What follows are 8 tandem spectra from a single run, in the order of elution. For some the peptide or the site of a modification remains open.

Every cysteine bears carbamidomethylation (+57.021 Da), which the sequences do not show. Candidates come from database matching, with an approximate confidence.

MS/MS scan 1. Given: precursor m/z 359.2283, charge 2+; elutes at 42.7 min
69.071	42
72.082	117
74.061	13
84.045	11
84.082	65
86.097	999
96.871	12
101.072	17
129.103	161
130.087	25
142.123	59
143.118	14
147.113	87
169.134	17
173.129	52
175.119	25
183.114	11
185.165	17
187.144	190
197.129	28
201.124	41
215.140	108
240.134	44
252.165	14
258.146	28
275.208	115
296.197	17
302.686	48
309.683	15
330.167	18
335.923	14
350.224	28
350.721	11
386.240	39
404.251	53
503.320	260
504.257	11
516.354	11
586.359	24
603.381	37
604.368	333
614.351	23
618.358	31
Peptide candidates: no reliable match

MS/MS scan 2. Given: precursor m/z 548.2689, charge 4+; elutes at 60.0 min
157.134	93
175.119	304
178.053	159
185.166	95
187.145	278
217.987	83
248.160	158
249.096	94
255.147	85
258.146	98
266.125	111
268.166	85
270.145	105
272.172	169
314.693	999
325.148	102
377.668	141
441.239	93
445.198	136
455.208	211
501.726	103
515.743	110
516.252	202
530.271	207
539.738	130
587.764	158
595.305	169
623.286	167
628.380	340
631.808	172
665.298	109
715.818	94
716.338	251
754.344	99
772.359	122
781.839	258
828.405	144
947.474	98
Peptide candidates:
* HQIEEDHLDGATTDPEVKR 90%
Backbone bonds with an ion: 7 of 18
Peak labels:
157.134	93	?
175.119	304	y(1)
178.053	159	?
185.166	95	?
187.145	278	?
217.987	83	?
248.160	158	?
249.096	94	b(2)-NH3
255.147	85	?
258.146	98	?
266.125	111	b(2)
268.166	85	?
270.145	105	?
272.172	169	?
314.693	999	y(5) 2+
325.148	102	?
377.668	141	?
441.239	93	?
445.198	136	b(7) 2+
455.208	211	?
501.726	103	b(8) 2+
515.743	110	?
516.252	202	?
530.271	207	?
539.738	130	?
587.764	158	b(10) 2+
595.305	169	?
623.286	167	b(11) 2+
628.380	340	y(5)
631.808	172	?
665.298	109	b(12)-NH3 2+
715.818	94	b(13)-NH3 2+
716.338	251	?
754.344	99	?
772.359	122	?
781.839	258	b(14) 2+
828.405	144	?
947.474	98	?

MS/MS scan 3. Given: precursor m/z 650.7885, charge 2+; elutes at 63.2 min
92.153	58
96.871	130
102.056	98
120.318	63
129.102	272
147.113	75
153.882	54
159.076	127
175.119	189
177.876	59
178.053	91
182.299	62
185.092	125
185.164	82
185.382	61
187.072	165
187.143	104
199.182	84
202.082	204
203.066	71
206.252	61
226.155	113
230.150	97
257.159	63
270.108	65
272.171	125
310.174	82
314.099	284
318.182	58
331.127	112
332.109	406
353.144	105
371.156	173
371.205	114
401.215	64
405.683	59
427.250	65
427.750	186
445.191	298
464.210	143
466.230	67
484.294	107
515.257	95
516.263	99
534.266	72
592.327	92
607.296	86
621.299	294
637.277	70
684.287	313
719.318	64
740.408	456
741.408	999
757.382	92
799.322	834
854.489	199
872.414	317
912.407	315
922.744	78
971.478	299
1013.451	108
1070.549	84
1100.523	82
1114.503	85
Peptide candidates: unknown

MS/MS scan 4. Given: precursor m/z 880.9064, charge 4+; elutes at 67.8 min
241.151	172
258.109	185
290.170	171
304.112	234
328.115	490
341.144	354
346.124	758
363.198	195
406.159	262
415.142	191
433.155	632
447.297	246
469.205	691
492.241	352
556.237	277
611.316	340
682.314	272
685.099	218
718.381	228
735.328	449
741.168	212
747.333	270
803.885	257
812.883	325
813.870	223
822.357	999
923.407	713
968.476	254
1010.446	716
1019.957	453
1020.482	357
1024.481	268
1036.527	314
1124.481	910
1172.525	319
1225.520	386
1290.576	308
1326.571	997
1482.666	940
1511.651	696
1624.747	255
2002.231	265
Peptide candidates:
* [Acetyl]-SSESPQDQPQKEQISNNVGVTTNSTSNEETSR 90%
Backbone bonds with an ion: 14 of 31
Peak labels:
241.151	172	?
258.109	185	int EQ
290.170	171	?
304.112	234	int SES
328.115	490	b(3)-H2O
341.144	354	int PQD
346.124	758	b(3)
363.198	195	y(3)
406.159	262	?
415.142	191	b(4)-H2O
433.155	632	b(4)
447.297	246	?
469.205	691	int PQDQ
492.241	352	y(4)
556.237	277	?
611.316	340	int PQKEQ
682.314	272	?
685.099	218	?
718.381	228	?
735.328	449	y(6)
741.168	212	?
747.333	270	b(13)-H2O 2+
803.885	257	?
812.883	325	b(14) 2+
813.870	223	?
822.357	999	y(7)
923.407	713	y(8)
968.476	254	?
1010.446	716	y(9)
1019.957	453	b(18) 2+
1020.482	357	?
1024.481	268	?
1036.527	314	?
1124.481	910	y(10)
1172.525	319	?
1225.520	386	y(11)
1290.576	308	?
1326.571	997	y(12)
1482.666	940	y(14)
1511.651	696	b(13)
1624.747	255	b(14)
2002.231	265	?

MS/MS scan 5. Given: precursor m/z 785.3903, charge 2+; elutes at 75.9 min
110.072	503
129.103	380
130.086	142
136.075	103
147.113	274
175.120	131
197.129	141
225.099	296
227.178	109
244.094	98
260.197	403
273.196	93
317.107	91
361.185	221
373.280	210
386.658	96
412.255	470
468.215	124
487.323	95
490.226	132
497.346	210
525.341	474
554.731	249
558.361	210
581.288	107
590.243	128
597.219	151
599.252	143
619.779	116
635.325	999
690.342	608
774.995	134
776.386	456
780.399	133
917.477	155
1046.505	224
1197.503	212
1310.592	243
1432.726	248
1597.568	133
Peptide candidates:
* HSNEEVEETAAILK 90%
Backbone bonds with an ion: 6 of 13
Peak labels:
110.072	503	H immonium
129.103	380	y(1)-H2O
130.086	142	y(1)-NH3
136.075	103	?
147.113	274	y(1)
175.120	131	?
197.129	141	?
225.099	296	b(2)
227.178	109	?
244.094	98	?
260.197	403	y(2)
273.196	93	?
317.107	91	?
361.185	221	?
373.280	210	y(3)
386.658	96	?
412.255	470	?
468.215	124	?
487.323	95	?
490.226	132	?
497.346	210	?
525.341	474	?
554.731	249	b(10)-H2O 2+
558.361	210	?
581.288	107	?
590.243	128	b(11)-H2O 2+
597.219	151	b(5)
599.252	143	b(11) 2+
619.779	116	?
635.325	999	?
690.342	608	?
774.995	134	?
776.386	456	precursor-H2O 2+
780.399	133	?
917.477	155	?
1046.505	224	?
1197.503	212	b(11)
1310.592	243	b(12)
1432.726	248	y(13)
1597.568	133	?

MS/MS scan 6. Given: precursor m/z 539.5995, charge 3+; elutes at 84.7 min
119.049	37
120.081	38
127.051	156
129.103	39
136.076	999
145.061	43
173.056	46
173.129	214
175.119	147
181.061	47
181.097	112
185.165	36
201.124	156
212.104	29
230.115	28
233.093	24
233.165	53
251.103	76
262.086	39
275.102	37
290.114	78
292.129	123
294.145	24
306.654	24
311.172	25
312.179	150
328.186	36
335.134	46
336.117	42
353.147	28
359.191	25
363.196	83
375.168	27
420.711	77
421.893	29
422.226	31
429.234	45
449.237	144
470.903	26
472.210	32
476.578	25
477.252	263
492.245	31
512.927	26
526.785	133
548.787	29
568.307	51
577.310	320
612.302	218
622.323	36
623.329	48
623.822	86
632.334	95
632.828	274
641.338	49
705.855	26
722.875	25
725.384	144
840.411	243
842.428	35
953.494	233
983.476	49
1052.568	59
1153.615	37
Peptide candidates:
* GDYQTVLDIYHHR 99%
Backbone bonds with an ion: 11 of 12
Peak labels:
119.049	37	?
120.081	38	?
127.051	156	?
129.103	39	?
136.076	999	Y immonium
145.061	43	a(2)
173.056	46	b(2)
173.129	214	int TV-CO
175.119	147	y(1)
181.061	47	?
181.097	112	?
185.165	36	?
201.124	156	int TV
212.104	29	int QT-H2O
230.115	28	int QT
233.093	24	?
233.165	53	?
251.103	76	?
262.086	39	?
275.102	37	?
290.114	78	?
292.129	123	int YQ
294.145	24	?
306.654	24	y(4) 2+
311.172	25	?
312.179	150	y(2)
328.186	36	int VLD
335.134	46	?
336.117	42	b(3)
353.147	28	?
359.191	25	?
363.196	83	y(5) 2+
375.168	27	?
420.711	77	y(6) 2+
421.893	29	?
422.226	31	?
429.234	45	int TVLD
449.237	144	y(3)
470.903	26	?
472.210	32	?
476.578	25	?
477.252	263	y(7) 2+
492.245	31	int YQTV
512.927	26	?
526.785	133	y(8) 2+
548.787	29	?
568.307	51	y(9)-H2O 2+
577.310	320	y(9) 2+
612.302	218	y(4)
622.323	36	?
623.329	48	?
623.822	86	?
632.334	95	y(10)-H2O 2+
632.828	274	y(10)-NH3 2+
641.338	49	y(10) 2+
705.855	26	?
722.875	25	y(11) 2+
725.384	144	y(5)
840.411	243	y(6)
842.428	35	?
953.494	233	y(7)
983.476	49	?
1052.568	59	y(8)
1153.615	37	y(9)

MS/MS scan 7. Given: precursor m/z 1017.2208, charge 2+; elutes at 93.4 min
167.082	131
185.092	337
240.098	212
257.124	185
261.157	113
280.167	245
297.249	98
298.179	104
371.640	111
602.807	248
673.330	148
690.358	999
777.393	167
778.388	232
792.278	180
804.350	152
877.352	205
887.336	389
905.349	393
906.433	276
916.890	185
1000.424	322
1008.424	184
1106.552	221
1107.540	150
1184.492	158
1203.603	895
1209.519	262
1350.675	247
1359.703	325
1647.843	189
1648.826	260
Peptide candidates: unknown
Part of the spectrum fits: EQSGEHNQQKDQQSSFSSQQQPSIFPSLSEPFANNK/4 at m/z 1016.73, with 261.16 is y(2) | 690.36 is y(6) | 906.43 is y(8) | 1106.55 is y(10) | 1203.60 is y(11) | 1350.68 is y(12) | 1647.84 is y(15)

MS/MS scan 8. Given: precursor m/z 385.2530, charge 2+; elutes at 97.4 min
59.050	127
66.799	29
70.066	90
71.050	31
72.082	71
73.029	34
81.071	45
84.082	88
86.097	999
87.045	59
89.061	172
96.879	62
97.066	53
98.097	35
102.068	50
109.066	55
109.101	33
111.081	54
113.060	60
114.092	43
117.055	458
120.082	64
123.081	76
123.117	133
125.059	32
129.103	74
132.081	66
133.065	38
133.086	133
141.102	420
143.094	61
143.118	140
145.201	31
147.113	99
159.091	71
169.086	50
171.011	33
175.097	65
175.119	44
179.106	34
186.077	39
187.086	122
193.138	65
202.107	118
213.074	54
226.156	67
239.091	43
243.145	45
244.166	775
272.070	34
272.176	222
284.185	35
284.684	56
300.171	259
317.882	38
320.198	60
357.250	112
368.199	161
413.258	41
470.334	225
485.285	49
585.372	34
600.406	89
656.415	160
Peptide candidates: no peptide assigned

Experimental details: The sample originates from Saccharomyces cerevisiae. Recorded for this sample: treatment: anti-FLAG pull-down (bait Xrn1-FLAG); extract: SDS-PAGE in-gel tryptic digest. Protein digestion was performed with trypsin. The spectra come from Q Exactive, and fragmentation was by HCD.